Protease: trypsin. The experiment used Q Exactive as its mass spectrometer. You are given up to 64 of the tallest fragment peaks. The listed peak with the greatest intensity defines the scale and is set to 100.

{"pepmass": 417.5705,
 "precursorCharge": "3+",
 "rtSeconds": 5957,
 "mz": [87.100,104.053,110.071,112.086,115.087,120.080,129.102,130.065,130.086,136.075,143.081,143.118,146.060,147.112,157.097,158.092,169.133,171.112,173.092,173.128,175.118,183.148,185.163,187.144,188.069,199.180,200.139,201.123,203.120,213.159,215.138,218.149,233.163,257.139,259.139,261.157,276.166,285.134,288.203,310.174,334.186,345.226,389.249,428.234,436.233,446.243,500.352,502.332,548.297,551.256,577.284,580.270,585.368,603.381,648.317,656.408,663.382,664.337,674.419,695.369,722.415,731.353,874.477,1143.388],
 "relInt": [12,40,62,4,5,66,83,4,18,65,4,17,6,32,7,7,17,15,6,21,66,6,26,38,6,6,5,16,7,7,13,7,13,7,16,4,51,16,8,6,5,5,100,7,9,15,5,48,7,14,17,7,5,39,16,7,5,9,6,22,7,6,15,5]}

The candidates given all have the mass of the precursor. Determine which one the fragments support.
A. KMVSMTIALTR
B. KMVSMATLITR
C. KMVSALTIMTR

Chosen: B (KMVSMATLITR).

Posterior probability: 99%
Fragment assignments:
Imm-M	104.05
Imm-R-NH3	112.09
y1-NH3	158.09
y1	175.12
y2-NH3	259.14
y2	276.17
y3	389.25
b4-H2O	428.23
b4	446.24
y4	502.33
b5	577.28
y5-H2O	585.37
y5	603.38
b6	648.32
y6-H2O	656.41
y6	674.42
b7-H2O	731.35
y8-H2O	874.48